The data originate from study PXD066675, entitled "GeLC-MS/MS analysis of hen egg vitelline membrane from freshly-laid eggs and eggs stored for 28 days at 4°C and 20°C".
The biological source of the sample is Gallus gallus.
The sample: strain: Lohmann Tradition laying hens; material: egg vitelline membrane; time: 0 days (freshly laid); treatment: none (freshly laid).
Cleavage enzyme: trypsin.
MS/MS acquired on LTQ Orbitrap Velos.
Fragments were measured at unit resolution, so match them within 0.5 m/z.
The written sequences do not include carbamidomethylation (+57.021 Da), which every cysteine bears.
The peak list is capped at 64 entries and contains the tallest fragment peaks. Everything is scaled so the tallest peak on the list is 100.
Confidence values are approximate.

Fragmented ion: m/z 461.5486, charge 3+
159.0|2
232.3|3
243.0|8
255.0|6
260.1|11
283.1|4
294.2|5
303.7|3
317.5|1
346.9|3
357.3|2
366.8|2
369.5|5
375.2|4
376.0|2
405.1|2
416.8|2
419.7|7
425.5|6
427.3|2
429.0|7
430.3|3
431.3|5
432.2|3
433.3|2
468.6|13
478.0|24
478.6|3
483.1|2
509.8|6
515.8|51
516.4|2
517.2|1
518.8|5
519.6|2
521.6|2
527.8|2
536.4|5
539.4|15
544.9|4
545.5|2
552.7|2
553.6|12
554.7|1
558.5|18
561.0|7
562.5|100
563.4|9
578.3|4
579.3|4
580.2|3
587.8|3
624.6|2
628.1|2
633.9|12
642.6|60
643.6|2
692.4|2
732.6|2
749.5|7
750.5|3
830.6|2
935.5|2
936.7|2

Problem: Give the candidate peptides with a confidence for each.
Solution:
1) VCSTWGNFHFK: 0.99

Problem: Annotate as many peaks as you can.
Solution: 294.2 = y2; 431.3 = y3; 578.3 = y4; 692.4 = y5; 749.5 = y6; 468.6 = y7^2; 518.8 = y8^2; 562.5 = y9^2; 642.6 = y10^2; 260.1 = b2; 553.6 = y9-H2O^2 or y9-NH3^2; 159.0 = imm(W); 750.5 = y6 M+1

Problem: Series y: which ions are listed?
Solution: y2, y3, y4, y5, y6, y7, y8, y9 and y10.

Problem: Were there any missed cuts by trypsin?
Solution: None were missed.

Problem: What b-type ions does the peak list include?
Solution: b2.